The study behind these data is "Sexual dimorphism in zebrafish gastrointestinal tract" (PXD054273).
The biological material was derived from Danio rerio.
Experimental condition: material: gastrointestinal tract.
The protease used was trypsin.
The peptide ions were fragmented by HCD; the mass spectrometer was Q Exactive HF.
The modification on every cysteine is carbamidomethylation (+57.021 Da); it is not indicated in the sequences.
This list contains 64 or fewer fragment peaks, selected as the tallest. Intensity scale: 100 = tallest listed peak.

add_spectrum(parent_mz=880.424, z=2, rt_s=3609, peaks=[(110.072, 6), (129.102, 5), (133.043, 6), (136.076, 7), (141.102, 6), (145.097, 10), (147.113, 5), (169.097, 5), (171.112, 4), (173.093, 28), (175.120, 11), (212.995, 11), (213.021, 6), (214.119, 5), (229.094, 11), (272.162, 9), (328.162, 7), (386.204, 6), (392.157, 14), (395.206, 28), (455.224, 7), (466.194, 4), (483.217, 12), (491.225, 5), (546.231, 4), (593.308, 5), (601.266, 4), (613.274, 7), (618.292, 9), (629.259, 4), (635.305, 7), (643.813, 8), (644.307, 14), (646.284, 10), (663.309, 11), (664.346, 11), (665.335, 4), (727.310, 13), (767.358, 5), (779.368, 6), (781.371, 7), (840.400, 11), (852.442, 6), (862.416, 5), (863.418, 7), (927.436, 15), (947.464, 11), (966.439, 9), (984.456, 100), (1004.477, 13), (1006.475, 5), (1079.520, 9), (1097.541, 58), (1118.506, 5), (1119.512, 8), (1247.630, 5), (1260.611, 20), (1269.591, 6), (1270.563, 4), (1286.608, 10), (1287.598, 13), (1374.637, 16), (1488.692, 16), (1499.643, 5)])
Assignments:
- y1 +R, 175.120
- y3 +GY, 395.206
- y4 +W(diox), 613.274
- y6 +LN, 840.400
- y7 +S, 927.436
- y8 +G, 984.456
- y9 +I, 1097.541
- y10 +Y, 1260.611
- y11 +N, 1374.637
- y12 +N, 1488.692
- b2 +TA, 173.093
- b3 +V, 272.162
- b4 +N, 386.204
- b6 +NY, 663.309
- y8-H2O, 966.439
- y9-H2O, 1079.520
- b5-NH3, 483.217
- b6-NH3, 646.284
- a2, 145.097
- int. AV, 171.112
- int. VN, 214.119
- int. NN, 229.094
- int. VNN, 328.162
- int. NNY, 392.157
- int. VNNY, 491.225
- immonium Y, 136.076
Peptide: TAVNNYIGSLNW(diox)GYR
Probability correct: 0.90
Modifications: dioxidation on W12
Explained intensity: 62%
Protein: thioredoxin-disulfide reductase (NADPH) (txnrd3, A0A8M1PCD1)
Position in protein: 206-220